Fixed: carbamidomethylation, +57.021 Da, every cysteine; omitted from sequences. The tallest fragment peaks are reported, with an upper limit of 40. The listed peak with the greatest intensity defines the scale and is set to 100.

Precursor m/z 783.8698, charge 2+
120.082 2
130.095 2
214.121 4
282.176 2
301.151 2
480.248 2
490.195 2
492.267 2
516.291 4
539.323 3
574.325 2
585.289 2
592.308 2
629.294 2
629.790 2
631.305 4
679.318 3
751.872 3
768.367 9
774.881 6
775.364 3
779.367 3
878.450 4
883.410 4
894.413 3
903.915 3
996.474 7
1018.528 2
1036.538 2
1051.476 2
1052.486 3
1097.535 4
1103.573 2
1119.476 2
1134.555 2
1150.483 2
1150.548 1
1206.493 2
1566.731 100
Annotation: 516.291 is y4 | 631.305 is y5 +D | 768.367 is y6 +H | 883.410 is y7 +D | 996.474 is y8 +L | 1097.535 is y9 +T | 629.294 is y10++ +C | 282.176 is a3 | 775.364 is p-NH3++ | 1566.731 is p
Sequence: (pyro)-QVVCTLDHDVQNR
Probability correct: 99%
Competing matches: none
PTMs: cyclisation to pyroglutamate on the N-terminus
Matched intensity: 66%
Bonds covered: 7 of 12
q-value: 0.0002
Residues whose order the peaks leave open: Q1-V3, V10-R13

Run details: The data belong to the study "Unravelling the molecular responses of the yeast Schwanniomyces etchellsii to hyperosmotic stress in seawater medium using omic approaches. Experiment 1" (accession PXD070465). The sample: organism: Schwanniomyces etchellsii; strain: CECT 11406; material: yeast cells. Digestion enzyme: trypsin. The peptides were measured on TripleTOF 6600+.